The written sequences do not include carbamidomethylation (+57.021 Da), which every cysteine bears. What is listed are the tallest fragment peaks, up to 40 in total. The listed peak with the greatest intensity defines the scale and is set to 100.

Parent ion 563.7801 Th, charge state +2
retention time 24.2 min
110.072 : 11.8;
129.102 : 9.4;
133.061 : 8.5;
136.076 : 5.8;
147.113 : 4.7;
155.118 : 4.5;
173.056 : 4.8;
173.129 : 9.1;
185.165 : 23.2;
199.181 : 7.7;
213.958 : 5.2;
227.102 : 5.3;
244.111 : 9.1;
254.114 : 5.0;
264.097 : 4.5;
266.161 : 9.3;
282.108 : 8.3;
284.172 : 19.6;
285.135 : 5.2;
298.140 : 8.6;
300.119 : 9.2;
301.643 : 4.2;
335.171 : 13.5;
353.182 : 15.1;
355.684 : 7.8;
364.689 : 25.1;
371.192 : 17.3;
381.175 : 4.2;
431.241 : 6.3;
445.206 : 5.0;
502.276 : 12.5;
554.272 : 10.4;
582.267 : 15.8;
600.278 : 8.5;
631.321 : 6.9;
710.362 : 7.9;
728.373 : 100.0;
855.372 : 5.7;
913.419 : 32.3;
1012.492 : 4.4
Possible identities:
1. [Gln->pyro-Glu]-QSTVPEAFHK, almost certain
Modified residues: cyclisation to pyroglutamate on the N-terminus | Molecular formula: C51H75N13O16 | Calculated monoisotopic mass: 1125.5455 Da | Neutral mass: 1125.546 Da
Peak labels: Imm-H (110.072), y1-H2O (129.102), y1 (147.113), internal PE (227.102), y2-H2O (266.161), b3-H2O (282.108), y2 (284.172), internal FH (285.135), internal PEA (298.140), b3 (300.119), y6-H2O²⁺ (355.684), y6²⁺ (364.689), b4-H2O (381.175), y3 (431.241), internal PEAF (445.206), y4 (502.276), internal PEAFH (582.267), y5 (631.321), y6-H2O (710.362), y6 (728.373)

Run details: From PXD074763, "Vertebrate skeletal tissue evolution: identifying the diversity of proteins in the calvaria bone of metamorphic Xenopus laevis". Sample organism: Xenopus laevis. Conditions of this sample: material: calvaria bone (frontoparietal); time: stage NF60 (metamorphic tadpole). Proteins were digested with trypsin. Peptides were fragmented with HCD and the spectra were recorded on Q Exactive HF-X.